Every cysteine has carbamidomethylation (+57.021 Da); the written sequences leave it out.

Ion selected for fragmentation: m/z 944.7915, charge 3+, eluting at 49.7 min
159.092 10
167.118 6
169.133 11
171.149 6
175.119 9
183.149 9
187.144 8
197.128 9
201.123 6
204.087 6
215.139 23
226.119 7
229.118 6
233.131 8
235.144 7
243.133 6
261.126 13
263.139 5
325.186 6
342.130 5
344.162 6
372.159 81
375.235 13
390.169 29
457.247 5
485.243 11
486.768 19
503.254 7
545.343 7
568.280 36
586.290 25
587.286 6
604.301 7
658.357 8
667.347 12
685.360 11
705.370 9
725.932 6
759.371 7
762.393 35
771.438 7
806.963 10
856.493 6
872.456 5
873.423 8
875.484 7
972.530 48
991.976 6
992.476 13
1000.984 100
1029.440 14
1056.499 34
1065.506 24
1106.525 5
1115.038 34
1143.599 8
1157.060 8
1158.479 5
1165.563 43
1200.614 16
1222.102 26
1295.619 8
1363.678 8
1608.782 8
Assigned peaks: 1000.984 y20++ | 372.159 b3-H2O | 972.530 y9 | 1165.563 y23++ | 762.393 y7 | 1115.038 y22++ | 1056.499 y21-H2O++ | 390.169 b3 | 1222.102 y24++ | 586.290 b5-H2O | 1065.506 y21++ | 215.139 a2 | 486.768 y9++ | 1200.614 y12 | 261.126 IM[Oxidation] internal | 375.235 y3 | 992.476 y20-NH3++ | 685.360 b6-H2O | 485.243 b4-H2O | 175.119 y1 | 705.370 y6 | 1608.782 y16 | 1295.619 y25++ | 233.131 IM[Oxidation]-CO internal | 873.423 y17++ | 1143.599 y11 | 1363.678 y13 | 1157.060 y23-NH3++ | 545.343 y5 | 503.254 b4 | 875.484 y8 | 604.301 b5 | 991.976 y20-H2O++ | 325.186 NPL internal | 201.123 TV internal | 229.118 VE internal | 243.133 b2 | 1106.525 y22-NH3++
Call: EIM[Oxidation]LTVEPGTHGSTYGGNPLGCAVSIR (confidence 0.99)
Chemical formula: C120H194N34O41S2; Mass error: -2.0 ppm; Intensity explained: 77%; Bonds covered: 18 of 26; Order not shown by the fragments: E1-I2, P8-T10, G12-T14, G17-N18, A23-V24, S25-I26

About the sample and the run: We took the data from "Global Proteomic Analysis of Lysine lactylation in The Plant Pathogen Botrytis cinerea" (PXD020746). Sample details: organism: Botrytis cinerea; strain: B05.10; material: mycelium; genotype: wild type; medium: YEPD; extract: anti-lactyllysine enriched tryptic peptides. Protease for the digest: trypsin. Acquisition details: instrument Q Exactive HF, fragmentation HCD.